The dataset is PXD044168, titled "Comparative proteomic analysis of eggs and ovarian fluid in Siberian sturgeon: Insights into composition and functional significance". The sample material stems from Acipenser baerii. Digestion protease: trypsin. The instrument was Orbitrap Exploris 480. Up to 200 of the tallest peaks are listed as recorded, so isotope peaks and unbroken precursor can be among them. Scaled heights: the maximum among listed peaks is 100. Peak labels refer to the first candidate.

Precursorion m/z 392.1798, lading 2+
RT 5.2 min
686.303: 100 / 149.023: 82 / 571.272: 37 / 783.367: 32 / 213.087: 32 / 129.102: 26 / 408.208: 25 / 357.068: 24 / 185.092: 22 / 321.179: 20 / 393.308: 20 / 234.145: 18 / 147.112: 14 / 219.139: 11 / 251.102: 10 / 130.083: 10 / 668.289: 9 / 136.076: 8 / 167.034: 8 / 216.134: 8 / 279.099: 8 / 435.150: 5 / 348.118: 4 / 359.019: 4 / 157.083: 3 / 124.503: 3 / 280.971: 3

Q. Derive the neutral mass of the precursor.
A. Result 782.345 Da; calc: (m/z − 1.00728) × 2.

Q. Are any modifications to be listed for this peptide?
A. The answer is no.

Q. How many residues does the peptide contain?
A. It has 7 residues.

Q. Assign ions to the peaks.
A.
* 147.11 = y1+ +K
* 234.15 = y2+ +S
* 321.18 = y3+ +S
* 408.21 = y4+ +S
* 571.27 = y5+ +Y
* 686.30 = y6+ +D
* 213.09 = b2+ +PD
* 129.10 = y1-H2O+
* 216.13 = y2-H2O+
* 668.29 = y6-H2O+
* 185.09 = a2+
* 251.10 = YS internal
* 279.10 = DY internal
* 136.08 = imm Y

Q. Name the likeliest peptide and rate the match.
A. PDYSSSK
Certainty: 0.99
Other contenders: none in contention

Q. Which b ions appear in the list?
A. b2.

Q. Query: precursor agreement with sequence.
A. The calculated m/z is 392.1796, so the error is +0.5 ppm.